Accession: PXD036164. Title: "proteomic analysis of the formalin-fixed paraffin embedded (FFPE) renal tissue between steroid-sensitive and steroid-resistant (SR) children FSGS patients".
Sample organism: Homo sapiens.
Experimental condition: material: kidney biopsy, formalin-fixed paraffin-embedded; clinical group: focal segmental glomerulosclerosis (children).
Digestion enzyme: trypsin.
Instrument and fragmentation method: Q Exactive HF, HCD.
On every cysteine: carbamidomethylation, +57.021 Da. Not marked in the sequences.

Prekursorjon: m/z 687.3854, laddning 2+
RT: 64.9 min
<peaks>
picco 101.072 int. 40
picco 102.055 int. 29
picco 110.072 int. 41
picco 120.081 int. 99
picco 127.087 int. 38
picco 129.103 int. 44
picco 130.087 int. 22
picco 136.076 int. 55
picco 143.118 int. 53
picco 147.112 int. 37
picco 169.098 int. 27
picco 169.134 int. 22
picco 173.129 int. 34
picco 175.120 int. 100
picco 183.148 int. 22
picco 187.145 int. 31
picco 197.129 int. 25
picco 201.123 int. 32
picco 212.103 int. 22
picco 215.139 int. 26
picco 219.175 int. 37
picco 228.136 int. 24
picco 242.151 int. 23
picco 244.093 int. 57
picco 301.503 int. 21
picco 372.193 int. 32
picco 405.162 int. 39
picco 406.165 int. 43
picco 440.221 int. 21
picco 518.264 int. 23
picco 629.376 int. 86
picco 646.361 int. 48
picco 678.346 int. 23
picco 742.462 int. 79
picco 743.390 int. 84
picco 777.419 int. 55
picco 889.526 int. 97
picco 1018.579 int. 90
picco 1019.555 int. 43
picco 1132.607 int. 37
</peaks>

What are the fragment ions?
175.120 (y1 +R) | 629.376 (y5) | 742.462 (y6 +I) | 889.526 (y7 +F) | 1018.579 (y8 +E) | 1132.607 (y9 +N) | 242.151 (b3 +AGL) | 101.072 (a2) | 518.264 (int EFIQ) | 102.055 (Imm-E) | 120.081 (Imm-F)

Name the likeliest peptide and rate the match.
- AGLNEFIQNLVR [0.99]